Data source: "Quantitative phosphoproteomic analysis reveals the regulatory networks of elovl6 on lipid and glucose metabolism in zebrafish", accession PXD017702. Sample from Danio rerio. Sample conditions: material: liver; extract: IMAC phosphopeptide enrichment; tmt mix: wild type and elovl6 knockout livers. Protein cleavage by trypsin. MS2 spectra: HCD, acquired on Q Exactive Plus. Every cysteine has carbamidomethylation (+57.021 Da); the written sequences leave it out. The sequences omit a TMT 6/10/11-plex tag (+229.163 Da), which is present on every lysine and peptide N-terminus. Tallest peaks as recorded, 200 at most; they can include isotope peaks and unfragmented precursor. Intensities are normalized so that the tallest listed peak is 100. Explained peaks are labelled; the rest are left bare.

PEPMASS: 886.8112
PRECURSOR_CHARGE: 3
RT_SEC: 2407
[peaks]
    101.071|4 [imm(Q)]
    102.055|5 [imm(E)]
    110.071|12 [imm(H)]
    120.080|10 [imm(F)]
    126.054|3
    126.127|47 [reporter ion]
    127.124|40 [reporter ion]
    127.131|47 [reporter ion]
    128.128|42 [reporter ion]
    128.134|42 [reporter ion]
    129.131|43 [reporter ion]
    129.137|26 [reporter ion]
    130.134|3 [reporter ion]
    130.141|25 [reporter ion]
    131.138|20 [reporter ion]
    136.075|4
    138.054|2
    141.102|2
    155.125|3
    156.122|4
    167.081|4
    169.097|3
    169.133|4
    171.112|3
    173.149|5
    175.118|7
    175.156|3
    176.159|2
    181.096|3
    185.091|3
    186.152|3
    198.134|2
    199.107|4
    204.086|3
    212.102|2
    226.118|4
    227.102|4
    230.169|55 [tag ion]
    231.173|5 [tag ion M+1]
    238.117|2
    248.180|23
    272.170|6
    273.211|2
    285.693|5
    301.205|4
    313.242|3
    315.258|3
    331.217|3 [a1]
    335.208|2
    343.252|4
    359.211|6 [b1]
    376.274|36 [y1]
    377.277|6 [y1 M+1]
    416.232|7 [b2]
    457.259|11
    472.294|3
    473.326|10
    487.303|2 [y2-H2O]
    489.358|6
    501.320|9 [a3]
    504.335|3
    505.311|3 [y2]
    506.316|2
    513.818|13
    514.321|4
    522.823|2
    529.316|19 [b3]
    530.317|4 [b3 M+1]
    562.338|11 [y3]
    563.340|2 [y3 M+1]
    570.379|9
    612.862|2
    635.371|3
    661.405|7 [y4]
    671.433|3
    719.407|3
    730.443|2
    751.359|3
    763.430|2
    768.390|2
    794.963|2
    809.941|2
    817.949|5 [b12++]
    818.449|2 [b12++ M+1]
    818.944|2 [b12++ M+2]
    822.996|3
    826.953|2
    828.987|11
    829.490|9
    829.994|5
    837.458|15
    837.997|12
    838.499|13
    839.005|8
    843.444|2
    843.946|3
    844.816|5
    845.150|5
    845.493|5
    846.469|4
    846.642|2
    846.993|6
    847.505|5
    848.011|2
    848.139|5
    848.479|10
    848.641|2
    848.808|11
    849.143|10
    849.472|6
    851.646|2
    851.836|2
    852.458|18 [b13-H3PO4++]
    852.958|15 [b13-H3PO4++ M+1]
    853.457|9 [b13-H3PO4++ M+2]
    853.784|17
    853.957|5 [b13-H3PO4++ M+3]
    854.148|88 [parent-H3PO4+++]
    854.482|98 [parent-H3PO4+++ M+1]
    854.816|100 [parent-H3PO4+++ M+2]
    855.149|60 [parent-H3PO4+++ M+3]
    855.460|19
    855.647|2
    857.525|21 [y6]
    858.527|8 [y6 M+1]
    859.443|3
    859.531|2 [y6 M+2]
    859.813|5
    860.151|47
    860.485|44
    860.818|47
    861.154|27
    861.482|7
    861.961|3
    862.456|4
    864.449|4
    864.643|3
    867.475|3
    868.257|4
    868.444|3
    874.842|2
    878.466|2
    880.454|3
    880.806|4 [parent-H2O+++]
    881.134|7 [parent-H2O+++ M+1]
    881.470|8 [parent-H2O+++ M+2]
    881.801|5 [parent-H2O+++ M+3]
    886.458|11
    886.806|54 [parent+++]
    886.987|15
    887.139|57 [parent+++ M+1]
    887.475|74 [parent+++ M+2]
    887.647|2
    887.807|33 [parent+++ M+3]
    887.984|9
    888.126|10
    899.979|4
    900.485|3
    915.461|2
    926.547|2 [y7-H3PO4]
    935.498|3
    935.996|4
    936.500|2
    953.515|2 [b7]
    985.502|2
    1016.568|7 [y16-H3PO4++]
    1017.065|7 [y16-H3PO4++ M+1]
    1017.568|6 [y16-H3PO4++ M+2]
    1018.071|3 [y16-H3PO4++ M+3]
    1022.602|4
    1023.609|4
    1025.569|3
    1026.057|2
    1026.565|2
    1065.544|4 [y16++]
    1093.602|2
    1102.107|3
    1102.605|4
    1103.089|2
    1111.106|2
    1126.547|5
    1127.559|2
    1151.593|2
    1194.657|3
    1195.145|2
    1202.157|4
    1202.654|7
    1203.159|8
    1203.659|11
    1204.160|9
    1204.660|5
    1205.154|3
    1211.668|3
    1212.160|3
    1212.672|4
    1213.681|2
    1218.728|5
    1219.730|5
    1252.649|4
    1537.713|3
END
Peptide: EGLPVNNIFQHRS(+79.97)PVVGEK - 99%
Calculated mass: 2657.4096 Da
Precursor error: +0.8 ppm
Matched intensity: 60%
Protein match: Mediator of RNA polymerase II transcription subunit 16 (med16, E7F602)
Stretches of unproven order: P4-N7, I8-R12, P14-V15